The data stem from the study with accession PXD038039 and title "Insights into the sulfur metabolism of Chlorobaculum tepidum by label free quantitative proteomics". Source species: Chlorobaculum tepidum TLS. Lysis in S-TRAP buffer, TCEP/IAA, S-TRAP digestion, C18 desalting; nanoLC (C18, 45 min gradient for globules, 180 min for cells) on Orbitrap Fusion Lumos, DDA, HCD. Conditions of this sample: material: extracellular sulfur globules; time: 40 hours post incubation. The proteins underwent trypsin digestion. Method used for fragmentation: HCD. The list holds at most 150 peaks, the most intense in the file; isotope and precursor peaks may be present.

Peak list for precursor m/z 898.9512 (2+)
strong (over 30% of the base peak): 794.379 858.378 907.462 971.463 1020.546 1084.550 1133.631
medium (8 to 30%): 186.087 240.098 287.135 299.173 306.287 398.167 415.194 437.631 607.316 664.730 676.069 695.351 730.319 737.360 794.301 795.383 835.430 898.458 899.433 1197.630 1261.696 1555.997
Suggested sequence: GQTGQQLLIGAYSAM(+15.99)SR, 90%
Share of listed intensity explained: 76%
Bond coverage: 7 of 16
Source protein: succinate dehydrogenase (sdhA, Q8KAA0)
Taxon: Chlorobaculum tepidum
Precursor neutral mass: 1795.888 Da
Residues the ladder does not order: G1-Q2, G4-Q6, G10-A11, Y12-R17
Peak labels:
y6	730.319
y8	858.378
y9	971.463
y10	1084.550
y11	1197.630
b2	186.087
b3	287.135
y7-CH4SO	737.360
y8-CH4SO	794.379
y9-CH4SO	907.462
y10-CH4SO	1020.546
y11-CH4SO	1133.631
y12-CH4SO	1261.696
b7-H2O	695.351
internal QTGQ	415.194
y8-CH4SO M+1	795.383